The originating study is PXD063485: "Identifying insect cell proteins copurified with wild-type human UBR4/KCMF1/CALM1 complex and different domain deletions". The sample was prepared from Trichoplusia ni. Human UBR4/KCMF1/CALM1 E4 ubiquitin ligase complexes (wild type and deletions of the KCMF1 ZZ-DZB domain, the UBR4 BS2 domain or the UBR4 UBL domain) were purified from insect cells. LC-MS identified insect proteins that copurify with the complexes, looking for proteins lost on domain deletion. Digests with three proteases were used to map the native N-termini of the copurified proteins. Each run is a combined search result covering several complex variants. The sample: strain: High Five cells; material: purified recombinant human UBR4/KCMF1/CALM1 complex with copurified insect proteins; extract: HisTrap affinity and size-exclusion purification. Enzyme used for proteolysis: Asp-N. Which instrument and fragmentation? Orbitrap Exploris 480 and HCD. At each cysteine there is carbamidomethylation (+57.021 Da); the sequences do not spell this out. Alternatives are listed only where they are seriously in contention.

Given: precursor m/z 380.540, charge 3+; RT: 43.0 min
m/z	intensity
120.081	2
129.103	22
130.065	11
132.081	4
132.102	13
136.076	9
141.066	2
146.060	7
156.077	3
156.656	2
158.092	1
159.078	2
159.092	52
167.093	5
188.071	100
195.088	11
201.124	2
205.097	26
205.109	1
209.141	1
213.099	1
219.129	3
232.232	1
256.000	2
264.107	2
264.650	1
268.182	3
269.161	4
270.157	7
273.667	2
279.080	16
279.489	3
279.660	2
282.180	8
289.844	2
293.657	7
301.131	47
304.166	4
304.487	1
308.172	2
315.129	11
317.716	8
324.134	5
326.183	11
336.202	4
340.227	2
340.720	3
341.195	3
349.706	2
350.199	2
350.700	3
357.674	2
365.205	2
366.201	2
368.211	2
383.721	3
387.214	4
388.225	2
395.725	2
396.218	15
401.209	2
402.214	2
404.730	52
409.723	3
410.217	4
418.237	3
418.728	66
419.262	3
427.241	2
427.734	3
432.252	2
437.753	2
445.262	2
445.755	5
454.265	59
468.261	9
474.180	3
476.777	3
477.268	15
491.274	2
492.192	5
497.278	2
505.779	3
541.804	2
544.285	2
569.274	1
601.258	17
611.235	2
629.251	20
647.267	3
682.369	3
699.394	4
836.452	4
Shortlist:
1. GTDRRLHVW 0.99
Formula: C50H78N18O13
Calculated mass: 1138.5996 Da
Explained intensity: 25%
Assignments: y1 (205.097), y2 (304.166), y7^2 (491.274), y8^2 (541.804), b2 (159.078), b5^2 (293.657), b6 (699.394), b6^2 (350.199), b7 (836.452), b7^2 (418.728), b8^2 (468.261), b2-H2O (141.066), b5-NH3 (569.274), b6-NH3 (682.369), b6-H2O^2 (341.195), b7-H2O^2 (409.723), b7-NH3^2 (410.217), imm(W) (159.092)